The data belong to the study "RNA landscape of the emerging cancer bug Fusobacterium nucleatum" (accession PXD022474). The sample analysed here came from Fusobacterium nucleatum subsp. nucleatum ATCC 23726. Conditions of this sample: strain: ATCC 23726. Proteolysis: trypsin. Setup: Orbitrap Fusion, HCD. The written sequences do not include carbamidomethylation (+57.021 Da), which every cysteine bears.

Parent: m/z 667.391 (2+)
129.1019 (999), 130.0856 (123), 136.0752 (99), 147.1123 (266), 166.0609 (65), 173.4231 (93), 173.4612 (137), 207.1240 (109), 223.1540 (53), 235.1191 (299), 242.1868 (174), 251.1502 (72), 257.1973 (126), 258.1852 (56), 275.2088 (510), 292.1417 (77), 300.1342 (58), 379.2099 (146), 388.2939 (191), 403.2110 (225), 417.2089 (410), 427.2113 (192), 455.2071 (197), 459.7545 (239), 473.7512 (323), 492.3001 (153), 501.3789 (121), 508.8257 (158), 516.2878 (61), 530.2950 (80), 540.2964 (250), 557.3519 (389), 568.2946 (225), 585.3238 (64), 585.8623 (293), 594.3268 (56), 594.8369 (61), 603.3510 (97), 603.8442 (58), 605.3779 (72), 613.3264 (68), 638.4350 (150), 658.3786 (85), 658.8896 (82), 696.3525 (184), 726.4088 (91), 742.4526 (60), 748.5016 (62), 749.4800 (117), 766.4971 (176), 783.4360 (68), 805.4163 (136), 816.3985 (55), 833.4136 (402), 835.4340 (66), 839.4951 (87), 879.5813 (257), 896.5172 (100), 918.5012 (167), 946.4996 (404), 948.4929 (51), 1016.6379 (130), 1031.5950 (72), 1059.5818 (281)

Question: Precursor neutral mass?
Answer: In daltons, 1332.767, from (m/z − 1.00728) × 2.

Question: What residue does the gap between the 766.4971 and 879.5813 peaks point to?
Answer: It works out to 113.0842, which fits leucine or isoleucine (L/I) (residue mass 113.0841).

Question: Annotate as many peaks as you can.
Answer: {"129.1019": "y1-H2O", "130.0856": "y1-NH3", "136.0752": "immonium Y", "147.1123": "y1", "207.1240": "int PH-CO", "235.1191": "int PH", "242.1868": "int LK", "251.1502": "int HI", "257.1973": "y2-H2O", "258.1852": "y2-NH3", "275.2088": "y2", "292.1417": "int GPH", "300.1342": "b3-H2O", "379.2099": "int HIQ", "388.2939": "y3", "417.2089": "b7++", "427.2113": "a4", "455.2071": "b4", "473.7512": "b8++", "501.3789": "y4", "508.8257": "y8++", "530.2950": "b9++", "540.2964": "a5", "557.3519": "y9++", "568.2946": "b5", "585.8623": "y10++", "613.3264": "int PHIQH", "638.4350": "y5", "658.8896": "precursor-NH3++", "696.3525": "b6", "726.4088": "int PHIQHL", "749.4800": "y6-NH3", "766.4971": "y6", "805.4163": "a7", "833.4136": "b7", "879.5813": "y7", "918.5012": "a8", "946.4996": "b8", "1016.6379": "y8", "1059.5818": "b9"}

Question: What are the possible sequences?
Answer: YGPHIQHLLKK
Match confidence: confident

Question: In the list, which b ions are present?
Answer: b4, b5, b6, b7, b8 and b9.

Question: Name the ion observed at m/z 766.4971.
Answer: It is y6 at m/z 766.4971: the last 6 residues (QHLLKK), charge 1+.

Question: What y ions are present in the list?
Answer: y1, y2, y3, y4, y5, y6, y7, y8, y9 and y10.

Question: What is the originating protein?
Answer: Metallo-beta-lactamase domain protein (HMPREF0397_1186, D5RDA1), residues 206 to 216.